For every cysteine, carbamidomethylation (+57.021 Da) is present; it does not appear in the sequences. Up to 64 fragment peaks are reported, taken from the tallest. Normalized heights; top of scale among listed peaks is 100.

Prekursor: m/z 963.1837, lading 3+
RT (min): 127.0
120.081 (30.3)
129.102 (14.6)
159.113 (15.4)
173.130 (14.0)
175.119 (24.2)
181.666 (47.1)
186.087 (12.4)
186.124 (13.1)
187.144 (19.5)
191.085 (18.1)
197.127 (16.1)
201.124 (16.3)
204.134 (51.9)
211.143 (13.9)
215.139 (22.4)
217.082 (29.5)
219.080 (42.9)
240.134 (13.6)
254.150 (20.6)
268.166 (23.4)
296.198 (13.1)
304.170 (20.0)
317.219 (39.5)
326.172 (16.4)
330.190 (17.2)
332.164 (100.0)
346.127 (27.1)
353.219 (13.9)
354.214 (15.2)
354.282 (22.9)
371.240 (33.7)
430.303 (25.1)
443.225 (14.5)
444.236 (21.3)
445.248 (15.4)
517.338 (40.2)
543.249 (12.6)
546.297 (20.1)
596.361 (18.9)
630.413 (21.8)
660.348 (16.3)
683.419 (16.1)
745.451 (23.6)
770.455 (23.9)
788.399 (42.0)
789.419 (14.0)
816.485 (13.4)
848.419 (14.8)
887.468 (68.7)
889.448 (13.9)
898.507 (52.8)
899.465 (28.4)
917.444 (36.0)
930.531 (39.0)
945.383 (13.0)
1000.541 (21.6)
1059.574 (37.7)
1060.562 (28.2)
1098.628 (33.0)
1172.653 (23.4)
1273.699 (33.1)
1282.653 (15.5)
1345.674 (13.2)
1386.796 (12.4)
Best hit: M[Oxidation]AILTGGQVISEEVGLTLENADLSLLGK
ID confidence: firm, 99%
Mods: oxidation on M1; Calculated monoisotopic mass: 2886.5260 Da; Precursor mass error: +1.1 ppm; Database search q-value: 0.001
Fragment matches: {"y2": 204.134, "y3": 317.219, "y3++": 159.113, "y4": 430.303, "y5": 517.338, "y6": 630.413, "y7": 745.451, "y8": 816.485, "y9": 930.531, "y10": 1059.574, "y11": 1172.653, "y12": 1273.699, "y13": 1386.796, "b2": 219.080, "b3": 332.164, "b4": 445.248, "b5": 546.297, "b7": 660.348, "b8": 788.399, "b9": 887.468, "b10": 1000.541, "b13": 1345.674, "y1-H2O": 129.102, "y2-H2O": 186.124, "b3-CH4SO": 268.166, "a2": 191.085, "a3": 304.170, "internal IS-CO": 173.130, "internal GQ": 186.087, "internal LT-CO": 187.144, "internal LT-H2O": 197.127, "internal IS": 201.124, "internal LT": 215.139, "internal SE": 217.082, "internal SEE": 346.127}

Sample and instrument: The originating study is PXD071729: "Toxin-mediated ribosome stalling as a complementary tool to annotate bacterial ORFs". The sample analysed here came from Mycobacterium tuberculosis H37Rv. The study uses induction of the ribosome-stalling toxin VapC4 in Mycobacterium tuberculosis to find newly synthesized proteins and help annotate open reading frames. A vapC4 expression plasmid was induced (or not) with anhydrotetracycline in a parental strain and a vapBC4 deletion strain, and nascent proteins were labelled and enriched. Enzymatic digestion was performed using trypsin. The spectra were recorded on Orbitrap Eclipse.